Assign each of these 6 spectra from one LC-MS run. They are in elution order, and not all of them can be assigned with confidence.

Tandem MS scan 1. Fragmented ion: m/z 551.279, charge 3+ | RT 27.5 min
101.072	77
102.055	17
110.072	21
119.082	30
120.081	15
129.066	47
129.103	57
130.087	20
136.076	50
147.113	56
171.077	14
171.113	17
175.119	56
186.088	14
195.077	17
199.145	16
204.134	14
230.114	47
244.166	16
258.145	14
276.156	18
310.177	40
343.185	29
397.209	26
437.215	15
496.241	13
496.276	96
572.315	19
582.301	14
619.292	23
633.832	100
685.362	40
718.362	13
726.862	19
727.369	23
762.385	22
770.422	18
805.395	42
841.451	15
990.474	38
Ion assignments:
| m/z | ion |
|---|---|
| 633.832 | y(13)^2+ |
| 101.072 | a(2) |
| 175.119 | y(1) |
| 129.066 | b(2) |
| 685.362 | y(7) |
| 343.185 | y(7)^2+ |
| 727.369 | y(15)^2+ isotope |
| 762.385 | y(16)^2+ |
| 572.315 | y(6) |
| 726.862 | y(15)^2+ |
| 102.055 | imm. E |
| 841.451 | y(9) |
| 582.301 | internal PGRDGV |
Candidate peptides:
  GAAGEPGRDGVP(ox)GGP(ox)GIR 0.40

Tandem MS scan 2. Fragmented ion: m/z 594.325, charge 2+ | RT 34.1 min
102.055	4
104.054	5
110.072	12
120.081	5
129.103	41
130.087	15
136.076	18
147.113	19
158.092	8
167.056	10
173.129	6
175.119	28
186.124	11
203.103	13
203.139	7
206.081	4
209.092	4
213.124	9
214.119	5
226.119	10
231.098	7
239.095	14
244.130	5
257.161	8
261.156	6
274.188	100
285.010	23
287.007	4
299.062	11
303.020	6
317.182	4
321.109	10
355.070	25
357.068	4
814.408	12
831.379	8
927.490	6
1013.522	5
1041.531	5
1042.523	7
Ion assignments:
| m/z | ion |
|---|---|
| 129.103 | y(1)-H2O |
| 147.113 | y(1) |
| 130.087 | y(1)-NH3 |
| 203.103 | a(2) |
| 814.408 | b(7) |
| 231.098 | b(2) |
| 261.156 | y(2) |
| 927.490 | b(8) |
| 244.130 | y(2)-NH3 |
| 1041.531 | b(9) |
| 102.055 | imm. E |
Candidate peptides:
  TEGLRQELNK 0.85
From protein: Apolipoprotein A-I (APOA1, A0A9L0RR06)
Termini: one end was not made by the enzyme

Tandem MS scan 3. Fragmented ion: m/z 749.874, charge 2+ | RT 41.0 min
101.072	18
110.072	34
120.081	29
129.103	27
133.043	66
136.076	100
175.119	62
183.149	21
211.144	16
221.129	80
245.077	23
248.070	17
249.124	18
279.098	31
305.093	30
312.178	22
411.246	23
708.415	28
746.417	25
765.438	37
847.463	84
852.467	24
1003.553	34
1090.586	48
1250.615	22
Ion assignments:
| m/z | ion |
|---|---|
| 847.463 | y(8) |
| 221.129 | a(2) |
| 133.043 | imm. C(cam) |
| 175.119 | y(1) |
| 1090.586 | y(11) |
| 1003.553 | y(10) |
| 305.093 | internal C(cam)SG |
| 120.081 | imm. F |
| 746.417 | y(7) |
| 1250.615 | y(12) |
| 249.124 | b(2) |
| 248.070 | internal C(cam)S |
Candidate peptides:
  TFC(cam)SGVTSTVNVAR 0.90
From protein: Perilipin-4 (PLIN4, A0A3Q2LFC7)
Termini: one end was not made by the enzyme

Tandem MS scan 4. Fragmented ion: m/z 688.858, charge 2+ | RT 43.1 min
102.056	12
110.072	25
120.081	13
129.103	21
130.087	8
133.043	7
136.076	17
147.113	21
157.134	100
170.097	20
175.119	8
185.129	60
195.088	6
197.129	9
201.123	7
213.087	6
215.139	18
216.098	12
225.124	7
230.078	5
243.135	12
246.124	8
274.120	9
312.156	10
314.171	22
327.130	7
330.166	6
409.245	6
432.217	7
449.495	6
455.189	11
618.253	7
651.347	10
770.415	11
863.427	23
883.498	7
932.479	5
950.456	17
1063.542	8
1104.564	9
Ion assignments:
| m/z | ion |
|---|---|
| 157.134 | a(2) |
| 185.129 | b(2) |
| 863.427 | y(7) |
| 314.171 | b(3) |
| 129.103 | y(1)-H2O |
| 147.113 | y(1) |
| 215.139 | internal IE-CO |
| 950.456 | y(8) |
| 136.076 | imm. Y |
| 243.135 | internal IE |
| 102.056 | imm. E |
| 455.189 | internal PDNQ |
| 312.156 | internal ELS-H2O |
| 651.347 | y(5) |
| 130.087 | y(1)-NH3 |
| 1063.542 | y(9) |
| 327.130 | internal PDN |
| 201.123 | internal LS |
| 225.124 | internal IE-H2O |
| 618.253 | internal PDNQY |
| 432.217 | y(7)^2+ |
| 213.087 | internal PD |
| 409.245 | y(3) |
| 330.166 | internal ELS |
| 230.078 | internal DN |
Candidate peptides:
  AIELSPDNQYVK 0.99
From protein: Interferon induced protein with tetratricopeptide repeats 3 (IFIT3, F6RN56)
Termini: one end was not made by the enzyme

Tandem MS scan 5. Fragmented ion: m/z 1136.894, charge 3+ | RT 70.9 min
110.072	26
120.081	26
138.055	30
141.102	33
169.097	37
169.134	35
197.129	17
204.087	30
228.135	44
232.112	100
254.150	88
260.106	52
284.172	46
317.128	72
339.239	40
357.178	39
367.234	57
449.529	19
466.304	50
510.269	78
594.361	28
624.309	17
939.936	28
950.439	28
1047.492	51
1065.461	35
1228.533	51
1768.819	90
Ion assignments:
| m/z | ion |
|---|---|
| 232.112 | a(2) |
| 1768.819 | y(15) |
| 254.150 | internal PVG |
| 510.269 | y(4) |
| 317.128 | b(3) |
| 367.234 | internal PVGL |
| 260.106 | b(2) |
| 1047.492 | b(10) |
| 1228.533 | y(9) |
| 466.304 | internal PVGLV |
| 284.172 | y(2) |
| 228.135 | internal VQ |
| 357.178 | internal VQE |
| 169.097 | internal PA |
| 169.134 | internal VP-CO |
| 1065.461 | y(8) |
| 141.102 | internal PA-CO |
| 939.936 | y(16)-H2O^2+ |
| 950.439 | y(7) |
| 594.361 | internal PVGLVQ |
| 120.081 | imm. F |
| 110.072 | imm. H |
| 197.129 | internal VP |
| 624.309 | y(5) |
Candidate peptides:
  C(cam)VGFGAVQEVPVGLVQPASATLYDYYNPEHK 0.90
From protein: C4a anaphylatoxin (LOC100059239, A0A9L0R7H5)
Termini: one end was not made by the enzyme

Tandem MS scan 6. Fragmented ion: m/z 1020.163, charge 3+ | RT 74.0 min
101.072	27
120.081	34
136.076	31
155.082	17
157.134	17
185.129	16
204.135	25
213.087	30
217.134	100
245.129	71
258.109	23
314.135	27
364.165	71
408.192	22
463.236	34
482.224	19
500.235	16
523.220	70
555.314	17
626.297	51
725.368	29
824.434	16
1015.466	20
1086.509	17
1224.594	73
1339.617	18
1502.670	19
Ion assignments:
| m/z | ion |
|---|---|
| 217.134 | internal PF-CO |
| 1224.594 | y(11) |
| 364.165 | y(3) |
| 245.129 | internal PF |
| 523.220 | internal PFYD |
| 626.297 | y(5) |
| 463.236 | y(4) |
| 120.081 | imm. F |
| 136.076 | imm. Y |
| 213.087 | internal DP |
| 725.368 | y(6) |
| 314.135 | internal PDT |
| 101.072 | imm. Q |
| 204.135 | y(2) |
| 258.109 | internal QE |
| 408.192 | internal PFY |
| 1015.466 | b(10) |
| 1502.670 | y(13) |
| 1339.617 | y(12) |
| 1086.509 | b(11) |
| 555.314 | b(5) |
| 157.134 | a(2) |
| 824.434 | y(7) |
| 500.235 | internal PDTSV |
| 185.129 | b(2) |
Candidate peptides:
  ALQELDSSNGALLPFYDPDTSVVYVC(cam)GK 0.90
From protein: Coronin (CORO1B, F7CVF5)
Termini: one end was not made by the enzyme

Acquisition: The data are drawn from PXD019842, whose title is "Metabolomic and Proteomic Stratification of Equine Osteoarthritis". The sample derives from Equus caballus. The sample: material: synovial fluid; extract: ProteoMiner depleted. Digestion: trypsin. Instrument = Q Exactive.